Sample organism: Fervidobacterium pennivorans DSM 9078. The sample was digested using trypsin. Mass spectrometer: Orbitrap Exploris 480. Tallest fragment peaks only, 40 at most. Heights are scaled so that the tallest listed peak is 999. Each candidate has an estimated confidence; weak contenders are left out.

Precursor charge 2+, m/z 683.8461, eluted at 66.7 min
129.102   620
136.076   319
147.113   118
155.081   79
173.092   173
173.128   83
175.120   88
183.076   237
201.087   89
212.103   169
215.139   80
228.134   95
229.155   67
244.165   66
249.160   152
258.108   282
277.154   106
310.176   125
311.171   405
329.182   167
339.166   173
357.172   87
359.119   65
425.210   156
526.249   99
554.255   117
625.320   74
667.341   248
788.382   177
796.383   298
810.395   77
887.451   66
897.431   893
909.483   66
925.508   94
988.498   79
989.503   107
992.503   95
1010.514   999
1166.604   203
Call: EAGVLTELEYSR - very high, 99%
Mods: none | Elemental formula: C59H95N15O22 | Monoisotopic mass: 1365.6776 Da | Precursor error: +0.0 ppm | Matched intensity: 59% | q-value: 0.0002 | Neutral mass: 1365.678 Da
Peak assignments: Y immonium = 136.076, a2 = 173.092, y1 = 175.120, b2-H2O = 183.076, b2 = 201.087, int(LT) = 215.139, int(AGV) = 228.134, b3 = 258.108, b4-H2O = 339.166, y3 = 425.210, y4 = 554.255, y5 = 667.341, y6 = 796.383, y7 = 897.431, y8-H2O = 992.503, y8 = 1010.514, y10 = 1166.604
Another precursor seems to contribute: VKAPYDGAGSLTVYVTDYK/3 at m/z 683.02, with y1 = 147.113, y2 = 310.176, y4 = 526.249, y5 = 625.320, y6 = 788.382, y7 = 887.451, y8 = 988.498